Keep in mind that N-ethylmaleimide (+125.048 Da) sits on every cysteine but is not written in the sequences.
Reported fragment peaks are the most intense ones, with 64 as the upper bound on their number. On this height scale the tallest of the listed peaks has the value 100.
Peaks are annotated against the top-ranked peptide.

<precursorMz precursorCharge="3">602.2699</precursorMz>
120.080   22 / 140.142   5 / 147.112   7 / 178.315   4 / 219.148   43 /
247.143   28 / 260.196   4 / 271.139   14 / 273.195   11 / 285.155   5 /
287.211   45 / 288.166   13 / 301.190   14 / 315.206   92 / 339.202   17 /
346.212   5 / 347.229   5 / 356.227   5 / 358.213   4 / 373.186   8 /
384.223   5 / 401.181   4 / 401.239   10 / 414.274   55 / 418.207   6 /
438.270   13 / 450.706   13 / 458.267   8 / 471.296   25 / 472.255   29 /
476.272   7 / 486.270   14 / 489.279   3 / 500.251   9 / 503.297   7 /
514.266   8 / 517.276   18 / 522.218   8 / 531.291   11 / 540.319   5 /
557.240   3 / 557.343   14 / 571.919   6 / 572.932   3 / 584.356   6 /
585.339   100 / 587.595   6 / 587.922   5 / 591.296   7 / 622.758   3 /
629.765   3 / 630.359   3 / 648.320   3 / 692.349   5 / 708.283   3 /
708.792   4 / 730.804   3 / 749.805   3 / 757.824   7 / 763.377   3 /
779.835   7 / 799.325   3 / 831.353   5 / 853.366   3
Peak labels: 120.08 -> imm(F), 147.11 -> y1, 219.15 -> a2, 247.14 -> b2, 260.20 -> y2, 271.14 -> VGN internal, 285.16 -> GNL internal, 346.21 -> b3, 347.23 -> y3, 358.21 -> LPF internal, 373.19 -> y7-H2O^2, 384.22 -> VGNL internal, 418.21 -> FVGN internal, 458.27 -> y4-H2O, 472.26 -> NLPF internal, 476.27 -> y4, 489.28 -> a5, 500.25 -> b5-NH3, 517.28 -> b5, 591.30 -> y5, 630.36 -> b6, 692.35 -> y6, 763.38 -> y7, 779.84 -> y14^2, 853.37 -> y15^2
Assignment: VFVGNLPFDATDESIK with an iron(III) ion in place of three protons (+52.911 Da) (unlocalised)
Probability: 0.90

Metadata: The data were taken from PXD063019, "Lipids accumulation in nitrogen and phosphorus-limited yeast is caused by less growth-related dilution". Organisms in this study: Yarrowia lipolytica and Rhodotorula toruloides. Sample details: strain: IFO0880; material: cells; method: label-free data-dependent acquisition, Orbitrap Fusion Lumos. Proteolysis was carried out with trypsin. MS/MS fragmentation: HCD.